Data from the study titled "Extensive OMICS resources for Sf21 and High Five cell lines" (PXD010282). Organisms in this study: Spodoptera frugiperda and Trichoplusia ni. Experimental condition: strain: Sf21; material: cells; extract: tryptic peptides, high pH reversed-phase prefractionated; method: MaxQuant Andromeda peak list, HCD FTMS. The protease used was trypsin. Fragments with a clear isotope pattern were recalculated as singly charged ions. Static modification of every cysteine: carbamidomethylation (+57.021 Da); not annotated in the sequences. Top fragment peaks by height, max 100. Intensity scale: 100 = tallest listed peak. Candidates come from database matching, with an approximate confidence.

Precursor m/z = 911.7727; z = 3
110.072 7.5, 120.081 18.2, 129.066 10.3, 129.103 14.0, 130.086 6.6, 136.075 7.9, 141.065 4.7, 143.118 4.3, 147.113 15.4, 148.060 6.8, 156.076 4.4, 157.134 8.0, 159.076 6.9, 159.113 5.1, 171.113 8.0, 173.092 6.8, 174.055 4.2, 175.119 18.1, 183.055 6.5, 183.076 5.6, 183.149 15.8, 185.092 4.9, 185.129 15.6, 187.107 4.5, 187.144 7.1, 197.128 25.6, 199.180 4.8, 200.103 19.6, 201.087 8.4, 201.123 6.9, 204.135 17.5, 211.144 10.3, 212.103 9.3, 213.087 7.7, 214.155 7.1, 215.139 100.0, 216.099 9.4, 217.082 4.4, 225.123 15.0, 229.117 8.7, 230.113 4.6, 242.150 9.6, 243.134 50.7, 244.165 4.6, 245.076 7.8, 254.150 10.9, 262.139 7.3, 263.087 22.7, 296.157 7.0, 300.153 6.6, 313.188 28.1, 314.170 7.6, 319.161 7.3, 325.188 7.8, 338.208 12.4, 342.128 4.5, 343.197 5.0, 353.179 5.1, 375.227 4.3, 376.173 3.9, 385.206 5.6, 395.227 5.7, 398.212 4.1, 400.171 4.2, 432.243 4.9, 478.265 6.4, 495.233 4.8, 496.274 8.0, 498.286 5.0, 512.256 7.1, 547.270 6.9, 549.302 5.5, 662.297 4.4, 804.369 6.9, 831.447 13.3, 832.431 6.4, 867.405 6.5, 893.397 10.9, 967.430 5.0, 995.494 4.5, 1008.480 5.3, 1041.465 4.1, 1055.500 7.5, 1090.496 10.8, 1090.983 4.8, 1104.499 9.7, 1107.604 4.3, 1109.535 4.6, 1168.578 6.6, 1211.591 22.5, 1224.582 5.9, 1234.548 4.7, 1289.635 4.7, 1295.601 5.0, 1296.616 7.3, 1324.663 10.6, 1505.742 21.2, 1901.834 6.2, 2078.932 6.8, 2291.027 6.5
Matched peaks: {"y1 +K": 147.11, "y2 +G": 204.14, "y3 +D": 319.16, "y4 +I": 432.24, "y5 +D": 547.27, "y6 +D": 662.30, "y8 +AA": 804.37, "y9 +Y": 967.43, "y10 +H": 1104.50, "y19": 2078.93, "y20²⁺ +T": 1090.50, "b2 +IA": 185.13, "b3 +Q": 313.19, "y1-H2O": 129.10, "y1-NH3": 130.09, "y2-NH3": 187.11, "y21-NH3": 2291.03, "b3-NH3": 296.16, "a2": 157.13, "imm(H)": 110.07, "imm(Y)": 136.08}
Sequences that fit:
#1 IAQLQTLADQLM[+15.9949]ASEHYAADDIDGK (prob. 99%)
Modifications: oxidation on M12 | Theoretical neutral mass: 2732.2963 Da | Bonds covered: 13 of 24 | Protein: Spectrin alpha chain isoform X1 (LOC118262349, A0A9R0DVP7) | Protein's organism: Spodoptera frugiperda | Stretches of unproven order: I1-A2, L4-Q5, L7-E15